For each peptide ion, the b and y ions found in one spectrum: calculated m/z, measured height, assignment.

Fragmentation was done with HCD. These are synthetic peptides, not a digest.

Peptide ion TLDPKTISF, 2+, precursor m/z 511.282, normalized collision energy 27
Peak: 166.0863 / 999 "y1" | Peak: 215.1390 / 270 "b2" | Peak: 253.1183 / 819 "y2" | Peak: 330.1660 / 130 "b3" | Peak: 346.7025 / 20 "y6++" |
Peak: 366.2024 / 20 "y3" | Peak: 385.2263 / 240 "b7++" | Peak: 555.3137 / 70 "b5" | Peak: 595.3450 / 60 "y5" | Peak: 692.3978 / 470 "y6" |
Peak: 807.4247 / 280 "y7"

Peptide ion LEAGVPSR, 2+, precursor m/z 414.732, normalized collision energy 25
Peak: 175.1190 / 10 "y1" | Peak: 243.1339 / 490 "b2" | Peak: 314.1711 / 40 "b3" | Peak: 359.2037 / 290 "y3" | Peak: 371.1925 / 20 "b4" |
Peak: 458.2722 / 30 "y4" | Peak: 470.2609 / 10 "b5" | Peak: 515.2936 / 210 "y5" | Peak: 586.3307 / 999 "y6" | Peak: 715.3734 / 150 "y7"

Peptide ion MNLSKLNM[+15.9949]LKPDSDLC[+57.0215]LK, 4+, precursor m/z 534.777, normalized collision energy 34
Peak: 147.1128 / 350 "y1" | Peak: 246.0907 / 300 "b2" | Peak: 260.1969 / 150 "y2" | Peak: 420.2275 / 150 "y3" | Peak: 474.2288 / 300 "y8++" |
Peak: 474.7357 / 100 "b8++" | Peak: 533.3116 / 200 "y4" | Peak: 535.2654 / 849 "b14+++" | Peak: 564.3004 / 150 "y14+++" | Peak: 593.3111 / 350 "y15+++" |
Peak: 595.3252 / 50 "b10++" | Peak: 631.0057 / 150 "y16+++" | Peak: 648.3385 / 100 "y5" | Peak: 668.3360 / 100 "y11++" | Peak: 669.0201 / 250 "y17+++" |
Peak: 725.3574 / 150 "y12++" | Peak: 735.3705 / 250 "y6" | Peak: 781.8995 / 300 "y13++" | Peak: 845.9470 / 100 "y14++" | Peak: 850.3975 / 100 "y7" |
Peak: 889.4630 / 300 "y15++" | Peak: 947.4503 / 999 "y8" | Peak: 948.4641 / 350 "b8" | Peak: 1075.5452 / 100 "y9"

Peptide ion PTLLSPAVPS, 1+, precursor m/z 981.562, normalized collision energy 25
Peak: 199.1077 / 10 "b2" | Peak: 203.1026 / 70 "y2" | Peak: 302.1711 / 10 "y3" | Peak: 312.1918 / 60 "b3" | Peak: 425.2758 / 120 "b4" |
Peak: 470.2609 / 250 "y5" | Peak: 512.3079 / 330 "b5" | Peak: 557.2930 / 60 "y6" | Peak: 609.3607 / 30 "b6" | Peak: 680.3978 / 200 "b7" |
Peak: 779.4662 / 999 "b8" | Peak: 876.5189 / 50 "b9"

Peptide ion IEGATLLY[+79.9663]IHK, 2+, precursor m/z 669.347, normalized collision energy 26
Peak: 147.1128 / 150 "y1" | Peak: 243.1339 / 659 "b2" | Peak: 284.1717 / 150 "y2" | Peak: 300.1554 / 370 "b3" | Peak: 371.1925 / 230 "b4" |
Peak: 397.2558 / 120 "y3" | Peak: 472.2402 / 170 "b5" | Peak: 484.2543 / 60 "y7++" | Peak: 519.7728 / 50 "y8++" | Peak: 548.2836 / 709 "y9++" |
Peak: 585.3243 / 180 "b6" | Peak: 612.8049 / 490 "y10++" | Peak: 640.2855 / 470 "y4" | Peak: 753.3695 / 789 "y5" | Peak: 866.4536 / 470 "y6" |
Peak: 941.4380 / 30 "b8" | Peak: 967.5012 / 699 "y7" | Peak: 1038.5383 / 100 "y8" | Peak: 1095.5598 / 999 "y9" | Peak: 1191.5809 / 60 "b10" |
Peak: 1224.6024 / 130 "y10"

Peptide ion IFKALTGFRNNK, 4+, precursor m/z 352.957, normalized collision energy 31
Peak: 147.1128 / 390 "y1" | Peak: 261.1557 / 90 "y2" | Peak: 339.6877 / 50 "y5++" | Peak: 368.1985 / 230 "y6++" | Peak: 375.1987 / 40 "y3" |
Peak: 383.5573 / 110 "b10+++" | Peak: 418.7223 / 829 "y7++" | Peak: 432.5788 / 60 "y11+++" | Peak: 460.2918 / 110 "b4" | Peak: 475.2643 / 390 "y8++" |
Peak: 510.7829 / 999 "y9++" | Peak: 531.2997 / 80 "y4" | Peak: 574.8304 / 430 "y10++" | Peak: 678.3682 / 100 "y5" | Peak: 735.3896 / 529 "y6" |
Peak: 836.4373 / 749 "y7" | Peak: 949.5214 / 80 "y8" | Peak: 1020.5585 / 60 "y9"

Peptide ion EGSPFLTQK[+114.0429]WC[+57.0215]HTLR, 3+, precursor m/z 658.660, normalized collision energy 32
Peak: 175.1190 / 420 "y1" | Peak: 187.0713 / 150 "b2" | Peak: 263.6584 / 60 "y4++" | Peak: 274.1034 / 80 "b3" | Peak: 288.2030 / 110 "y2" |
Peak: 389.2507 / 290 "y3" | Peak: 526.3096 / 430 "y4" | Peak: 557.7823 / 230 "y7++" | Peak: 621.8116 / 140 "y8++" | Peak: 672.3355 / 999 "y9++" |
Peak: 686.3403 / 509 "y5" | Peak: 728.8775 / 939 "y10++" | Peak: 802.4117 / 559 "y11++" | Peak: 850.9381 / 370 "y12++" | Peak: 872.4196 / 779 "y6" |
Peak: 1114.5575 / 330 "y7" | Peak: 1242.6161 / 230 "y8" | Peak: 1343.6637 / 170 "y9"

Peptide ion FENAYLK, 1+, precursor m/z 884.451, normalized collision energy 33
Peak: 147.1128 / 200 "y1" | Peak: 260.1969 / 330 "y2" | Peak: 277.1183 / 539 "b2" | Peak: 391.1612 / 949 "b3" | Peak: 423.2602 / 589 "y3" |
Peak: 462.1983 / 999 "b4" | Peak: 494.2973 / 210 "y4" | Peak: 608.3402 / 310 "y5" | Peak: 625.2617 / 300 "b5" | Peak: 737.3828 / 80 "y6" |
Peak: 738.3457 / 60 "b6"

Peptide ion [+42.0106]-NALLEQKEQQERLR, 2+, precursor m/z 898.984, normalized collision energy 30
Peak: 175.1190 / 509 "y1" | Peak: 228.0979 / 949 "b2" | Peak: 288.2030 / 210 "y2" | Peak: 341.1819 / 999 "b3" | Peak: 444.3041 / 330 "y3" |
Peak: 454.2660 / 420 "b4" | Peak: 543.8044 / 60 "y8++" | Peak: 573.3467 / 50 "y4" | Peak: 583.3086 / 130 "b5" | Peak: 607.8336 / 699 "y9++" |
Peak: 672.3549 / 110 "y10++" | Peak: 701.4053 / 50 "y5" | Peak: 728.8970 / 130 "y11++" | Peak: 755.3864 / 60 "b12++" | Peak: 785.4390 / 90 "y12++" |
Peak: 811.9285 / 60 "b13++" | Peak: 820.9576 / 340 "y13++" | Peak: 829.4639 / 330 "y6" | Peak: 958.5065 / 140 "y7" | Peak: 968.5048 / 220 "b8" |
Peak: 1086.6014 / 90 "y8" | Peak: 1096.5634 / 60 "b9" | Peak: 1214.6600 / 60 "y9" | Peak: 1343.7026 / 100 "y10" | Peak: 1353.6644 / 40 "b11" |
Peak: 1456.7866 / 50 "y11" | Peak: 1509.7656 / 50 "b12" | Peak: 1622.8496 / 60 "b13"

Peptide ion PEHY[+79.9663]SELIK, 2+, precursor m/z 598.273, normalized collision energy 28
Peak: 147.1128 / 599 "y1" | Peak: 227.1026 / 170 "b2" | Peak: 260.1969 / 200 "y2" | Peak: 364.1616 / 110 "b3" | Peak: 373.2809 / 100 "y3" |
Peak: 412.1366 / 90 "b6++" | Peak: 468.6786 / 150 "b7++" | Peak: 485.2257 / 999 "y7++" | Peak: 549.7470 / 160 "y8++" | Peak: 589.3555 / 60 "y5" |
Peak: 607.1912 / 90 "b4" | Peak: 823.2658 / 280 "b6" | Peak: 832.3852 / 240 "y6" | Peak: 936.3499 / 759 "b7" | Peak: 969.4442 / 360 "y7" |
Peak: 1049.4340 / 370 "b8" | Peak: 1098.4867 / 20 "y8"

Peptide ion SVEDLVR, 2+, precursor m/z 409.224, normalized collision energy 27
Peak: 175.1190 / 80 "y1" | Peak: 187.1077 / 210 "b2" | Peak: 274.1874 / 40 "y2" | Peak: 387.2714 / 140 "y3" | Peak: 502.2984 / 190 "y4" |
Peak: 631.3409 / 999 "y5" | Peak: 730.4094 / 20 "y6"

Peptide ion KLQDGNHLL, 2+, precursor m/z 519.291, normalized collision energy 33
Peak: 132.1019 / 10 "y1" | Peak: 242.1863 / 70 "b2" | Peak: 245.1860 / 130 "y2" | Peak: 370.2449 / 40 "b3" | Peak: 382.2449 / 90 "y3" |
Peak: 397.2012 / 999 "b7++" | Peak: 453.7432 / 160 "b8++" | Peak: 485.2718 / 90 "b4" | Peak: 496.2878 / 10 "y4" | Peak: 542.2933 / 10 "b5" |
Peak: 553.3093 / 80 "y5" | Peak: 656.3362 / 330 "b6" | Peak: 668.3362 / 100 "y6" | Peak: 793.3951 / 559 "b7" | Peak: 796.3948 / 120 "y7" |
Peak: 909.4789 / 160 "y8"

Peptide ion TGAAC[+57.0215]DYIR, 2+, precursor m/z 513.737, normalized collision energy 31
Peak: 159.0764 / 709 "b2" | Peak: 175.1190 / 180 "y1" | Peak: 230.1135 / 569 "b3" | Peak: 288.2030 / 60 "y2" | Peak: 301.1506 / 80 "b4" |
Peak: 363.6656 / 190 "y5++" | Peak: 399.1842 / 90 "y6++" | Peak: 434.7027 / 10 "y7++" | Peak: 451.2664 / 250 "y3" | Peak: 463.2134 / 20 "y8++" |
Peak: 566.2933 / 380 "y4" | Peak: 726.3239 / 859 "y5" | Peak: 797.3610 / 999 "y6" | Peak: 868.3982 / 440 "y7" | Peak: 925.4196 / 370 "y8"